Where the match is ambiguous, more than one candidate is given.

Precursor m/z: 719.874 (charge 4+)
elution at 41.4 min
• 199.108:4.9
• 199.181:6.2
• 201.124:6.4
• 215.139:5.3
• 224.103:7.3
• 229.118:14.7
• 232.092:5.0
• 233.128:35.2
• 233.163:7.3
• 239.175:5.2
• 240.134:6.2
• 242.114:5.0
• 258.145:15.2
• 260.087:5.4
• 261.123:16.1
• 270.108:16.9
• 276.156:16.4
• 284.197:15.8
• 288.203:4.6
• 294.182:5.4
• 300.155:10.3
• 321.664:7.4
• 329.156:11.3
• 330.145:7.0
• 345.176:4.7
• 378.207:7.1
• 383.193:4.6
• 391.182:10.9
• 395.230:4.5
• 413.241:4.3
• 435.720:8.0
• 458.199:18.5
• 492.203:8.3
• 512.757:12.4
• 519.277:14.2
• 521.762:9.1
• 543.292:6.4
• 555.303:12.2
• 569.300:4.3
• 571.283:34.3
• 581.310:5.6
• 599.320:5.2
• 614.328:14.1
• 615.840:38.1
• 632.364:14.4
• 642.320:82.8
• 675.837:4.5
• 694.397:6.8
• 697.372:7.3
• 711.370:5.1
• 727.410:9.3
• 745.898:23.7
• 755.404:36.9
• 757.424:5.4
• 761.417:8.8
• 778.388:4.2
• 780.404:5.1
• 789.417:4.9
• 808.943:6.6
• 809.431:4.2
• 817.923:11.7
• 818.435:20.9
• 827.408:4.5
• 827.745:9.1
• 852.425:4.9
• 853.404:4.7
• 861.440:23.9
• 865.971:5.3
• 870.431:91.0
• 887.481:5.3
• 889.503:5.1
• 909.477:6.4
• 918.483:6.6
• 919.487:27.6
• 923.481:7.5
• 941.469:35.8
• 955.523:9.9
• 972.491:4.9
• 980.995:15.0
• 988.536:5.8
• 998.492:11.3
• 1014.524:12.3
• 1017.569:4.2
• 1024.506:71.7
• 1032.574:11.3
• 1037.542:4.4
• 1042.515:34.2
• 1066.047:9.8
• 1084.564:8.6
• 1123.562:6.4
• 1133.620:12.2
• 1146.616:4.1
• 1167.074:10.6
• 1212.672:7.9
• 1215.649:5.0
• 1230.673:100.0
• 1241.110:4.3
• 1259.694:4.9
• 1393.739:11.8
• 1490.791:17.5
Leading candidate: RGDEIALDATISGSPYPTITWLKDEK (0.99)
PTMs: none | Elemental formula: C128H202N32O43 | Precursor neutral mass: 2875.467 Da
Identified fragments:
* 1230.673 = y(10)
* 870.431 = b(8)
* 642.320 = b(6)
* 1024.506 = b(10)-18
* 615.840 = y(10)^2
* 755.404 = b(7)
* 941.469 = b(9)
* 233.128 = internal PY-28
* 571.283 = b(5)
* 1042.515 = b(10)
* 919.487 = y(7)
* 861.440 = y(15)^2
* 745.898 = y(12)^2
* 818.435 = y(6)
* 458.199 = b(4)
* 1490.791 = y(12)
* 276.156 = y(2)
* 261.123 = internal PY
* 258.145 = y(2)-18
* 229.118 = internal LD
* 632.364 = y(5)
* 519.277 = y(4)
* 614.328 = a(6)
* 512.757 = b(10)-18^2
* 1014.524 = a(10)
* 1133.620 = y(9)
* 1393.739 = y(11)
* 817.923 = y(14)^2
* 1032.574 = y(8)
* 329.156 = b(3)
* 391.182 = y(3)
* 300.155 = internal ALD
* 727.410 = a(7)
* 521.762 = b(10)^2
* 435.720 = b(8)^2
* 1212.672 = y(10)-18
* 321.664 = b(6)^2
* 224.103 = internal GSP-18
* 697.372 = y(11)^2
* 378.207 = b(7)^2
* 201.124 = internal IS
* 543.292 = a(5)
* 909.477 = y(16)-17^2
* 215.139 = internal TI
* 599.320 = internal PTITW
* 780.404 = y(13)-18^2
* 242.114 = internal GSP
* 232.092 = internal SGS
* 852.425 = b(8)-18
* 199.108 = internal PT
* 789.417 = y(13)^2
* 345.176 = internal ISGS
* 853.404 = b(8)-17
* 569.300 = b(11)-18^2
* 413.241 = internal IALD

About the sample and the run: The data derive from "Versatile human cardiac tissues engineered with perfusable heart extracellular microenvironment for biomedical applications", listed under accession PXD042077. The sample was prepared from Sus scrofa domesticus. Peptides were generated by digestion with trypsin. Instrument and fragmentation method: Q Exactive HF, HCD.